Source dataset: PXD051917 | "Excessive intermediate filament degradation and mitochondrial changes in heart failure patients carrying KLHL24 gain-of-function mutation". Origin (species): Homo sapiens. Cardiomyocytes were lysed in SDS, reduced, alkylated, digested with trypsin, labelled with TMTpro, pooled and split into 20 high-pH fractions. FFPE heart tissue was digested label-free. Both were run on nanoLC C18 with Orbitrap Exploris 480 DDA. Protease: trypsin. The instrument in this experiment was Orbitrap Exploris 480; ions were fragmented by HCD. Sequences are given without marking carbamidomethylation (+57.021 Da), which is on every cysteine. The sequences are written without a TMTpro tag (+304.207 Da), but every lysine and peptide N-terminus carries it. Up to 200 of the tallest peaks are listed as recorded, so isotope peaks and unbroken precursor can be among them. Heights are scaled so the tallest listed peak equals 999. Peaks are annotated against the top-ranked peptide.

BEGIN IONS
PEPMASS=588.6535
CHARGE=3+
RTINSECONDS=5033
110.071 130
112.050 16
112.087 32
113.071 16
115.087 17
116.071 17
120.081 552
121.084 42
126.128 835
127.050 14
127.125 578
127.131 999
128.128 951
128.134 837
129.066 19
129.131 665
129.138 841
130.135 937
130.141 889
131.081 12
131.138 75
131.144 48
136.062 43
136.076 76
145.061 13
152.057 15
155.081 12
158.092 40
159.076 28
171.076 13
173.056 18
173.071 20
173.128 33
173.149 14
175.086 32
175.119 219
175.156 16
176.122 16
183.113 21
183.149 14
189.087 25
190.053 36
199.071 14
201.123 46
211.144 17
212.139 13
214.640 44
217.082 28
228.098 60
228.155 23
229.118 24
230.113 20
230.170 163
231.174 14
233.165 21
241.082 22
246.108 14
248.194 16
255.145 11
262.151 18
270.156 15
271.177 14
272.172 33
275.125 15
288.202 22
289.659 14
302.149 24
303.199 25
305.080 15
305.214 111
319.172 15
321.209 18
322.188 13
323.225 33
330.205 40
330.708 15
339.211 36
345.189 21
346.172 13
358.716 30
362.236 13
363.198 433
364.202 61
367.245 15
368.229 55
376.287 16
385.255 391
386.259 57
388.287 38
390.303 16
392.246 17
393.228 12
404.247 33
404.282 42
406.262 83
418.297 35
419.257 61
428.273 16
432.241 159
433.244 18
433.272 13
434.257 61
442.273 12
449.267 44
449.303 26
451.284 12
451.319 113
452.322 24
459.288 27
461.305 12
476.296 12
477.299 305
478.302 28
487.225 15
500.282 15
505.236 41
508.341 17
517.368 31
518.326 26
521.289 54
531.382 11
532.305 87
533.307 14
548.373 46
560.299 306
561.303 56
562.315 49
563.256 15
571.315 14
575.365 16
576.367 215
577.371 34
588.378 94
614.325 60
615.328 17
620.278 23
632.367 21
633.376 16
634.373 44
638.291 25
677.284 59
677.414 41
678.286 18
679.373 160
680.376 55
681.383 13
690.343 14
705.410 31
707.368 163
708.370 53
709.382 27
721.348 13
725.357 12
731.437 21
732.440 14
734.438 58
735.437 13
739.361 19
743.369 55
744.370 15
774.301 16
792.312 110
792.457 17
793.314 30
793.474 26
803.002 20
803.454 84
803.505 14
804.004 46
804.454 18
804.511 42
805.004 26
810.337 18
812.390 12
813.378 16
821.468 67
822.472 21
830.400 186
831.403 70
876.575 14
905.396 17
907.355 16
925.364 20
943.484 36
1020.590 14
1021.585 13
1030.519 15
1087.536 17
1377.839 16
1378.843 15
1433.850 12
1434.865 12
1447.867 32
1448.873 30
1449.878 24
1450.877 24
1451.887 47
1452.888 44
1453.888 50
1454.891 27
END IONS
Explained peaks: R-17 immonium 112.087, reporter 126.128, reporter 127.125, reporter 127.131, reporter 128.128, reporter 128.134, reporter 129.131, reporter 129.138, reporter 130.135, reporter 130.141, reporter 131.138, reporter 131.144, y(1)-17 158.092, y(1) 175.119, y(1) M+1 176.122, internal-TGS-18 228.098, internal-TGS 246.108, y(2)-17 271.177, y(2) 288.202, tag ion 305.214, y(3)-18 367.245, y(3)-17 368.229, y(3) 385.255, y(3) M+1 386.259, b(1) 406.262, a(2) 449.303, b(2)-18 459.288, b(2) 477.299, b(2) M+1 478.302, y(4) 500.282, a(3) 548.373, b(3) 576.367, b(3) M+1 577.371, y(5) 614.325, y(5) M+1 615.328, b(4) 677.414, y(6)-18 725.357, b(5) 734.438, b(5) M+1 735.437, y(6) 743.369, y(6) M+1 744.370, a(6) 793.474, b(6)-18 803.454, b(6)-18 M+1 804.454, y(7)-18 812.390, y(7)-17 813.378, b(6) 821.468, b(6) M+1 822.472, y(7) 830.400, y(7) M+1 831.403, y(8) 943.484, y(9) 1030.519, y(10) 1087.536
Best hit: TAVTGSLSENDPLR (0.99)
Mods: only the fixed ones
Chemical formula: C68[13C]7H127N19[15N]2O27
Calculated monoisotopic mass: 1762.9386 Da
Precursor mass error: +0.1 ppm
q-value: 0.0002
Species: Homo sapiens
Precursor neutral mass: 1762.939 Da